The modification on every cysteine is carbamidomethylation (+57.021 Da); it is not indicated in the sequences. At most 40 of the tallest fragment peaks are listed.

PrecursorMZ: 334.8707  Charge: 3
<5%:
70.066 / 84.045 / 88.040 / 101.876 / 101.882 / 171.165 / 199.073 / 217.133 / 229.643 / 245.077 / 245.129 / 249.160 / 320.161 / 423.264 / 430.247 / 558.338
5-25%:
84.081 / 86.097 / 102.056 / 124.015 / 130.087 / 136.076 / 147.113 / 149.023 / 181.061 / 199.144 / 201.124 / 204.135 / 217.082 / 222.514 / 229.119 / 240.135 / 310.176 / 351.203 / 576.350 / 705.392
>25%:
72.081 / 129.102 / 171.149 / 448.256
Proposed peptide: VVVEKPFGK, almost certain, 99%
Elemental formula: C48H79N11O12
Monoisotopic mass: 1001.5910 Da
Error: -0.7 ppm
Intensity explained: 77%
Backbone bonds with an ion: 7 of 8
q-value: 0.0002
From protein: Glucose-6-phosphate 1-dehydrogenase (BJF96_g4706, A0A2J8CK83)
Residues: 154-162
Measured neutral mass: 1001.590 Da
Stretches of unproven order: none
Identified fragments: 147.11 is y1 | 204.14 is y2 | 351.20 is y3 | 448.26 is y4 | 576.35 is y5 | 705.39 is y6 | 199.14 is b2 | 129.10 is y1-H2O | 130.09 is y1-NH3 | 430.25 is y4-H2O | 171.15 is a2 | 201.12 is int. VE-CO | 217.13 is int. PF-CO | 229.12 is int. VE | 245.13 is int. PF | 70.07 is imm P | 72.08 is imm V | 84.05 is imm E-H2O | 84.08 is imm K-NH3 | 102.06 is imm E

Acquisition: The biological source of the sample is Verticillium dahliae JR2. The sample: strain: JR2; material: mycelium; medium: potato dextrose medium; time: 5 days growth; extract: GFP-Trap pull-down eluate. Digestion of the proteins employed trypsin. Source instrument: Q Exactive HF. Where isotope peaks gave a fragment's charge, it was converted to its singly charged m/z.